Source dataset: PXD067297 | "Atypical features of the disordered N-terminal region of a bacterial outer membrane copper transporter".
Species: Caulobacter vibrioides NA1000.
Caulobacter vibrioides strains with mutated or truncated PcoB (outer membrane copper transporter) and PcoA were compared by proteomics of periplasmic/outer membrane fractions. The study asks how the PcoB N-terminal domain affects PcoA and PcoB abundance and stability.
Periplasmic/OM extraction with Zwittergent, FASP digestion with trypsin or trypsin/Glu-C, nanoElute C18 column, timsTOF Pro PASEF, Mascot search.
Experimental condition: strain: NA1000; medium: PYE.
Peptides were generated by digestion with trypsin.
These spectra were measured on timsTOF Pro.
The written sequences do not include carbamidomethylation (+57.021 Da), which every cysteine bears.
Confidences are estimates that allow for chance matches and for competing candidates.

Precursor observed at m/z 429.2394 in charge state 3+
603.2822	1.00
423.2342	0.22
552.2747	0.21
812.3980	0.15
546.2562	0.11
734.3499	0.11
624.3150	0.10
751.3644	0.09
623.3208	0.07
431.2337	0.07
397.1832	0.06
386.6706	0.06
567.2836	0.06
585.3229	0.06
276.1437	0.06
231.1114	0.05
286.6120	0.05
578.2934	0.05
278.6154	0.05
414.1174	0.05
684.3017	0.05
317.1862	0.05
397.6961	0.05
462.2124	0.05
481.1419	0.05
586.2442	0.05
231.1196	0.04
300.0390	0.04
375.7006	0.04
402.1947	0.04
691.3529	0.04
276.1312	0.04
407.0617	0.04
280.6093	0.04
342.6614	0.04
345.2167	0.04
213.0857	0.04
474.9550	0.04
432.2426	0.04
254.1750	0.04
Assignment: LKHGVQAETFR
Assignment confidence: 0.90
Also possible: n/a
Formula: C57H92N18O16
Calculated monoisotopic mass: 1284.6939 Da
Error: +1.9 ppm
Explained intensity: 22%
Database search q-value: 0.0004
Protein: Methylenetetrahydrofolate--tRNA-(uracil-5-)-methyltransferase TrmFO (trmFO, Q9A566)
Taxon: Caulobacter vibrioides
Labelled peaks: y3 423.2342, b8 2+ 432.2426, y4 552.2747, y10-NH3 2+ 578.2934, y5 623.3208, y6-NH3 734.3499, y6 751.3644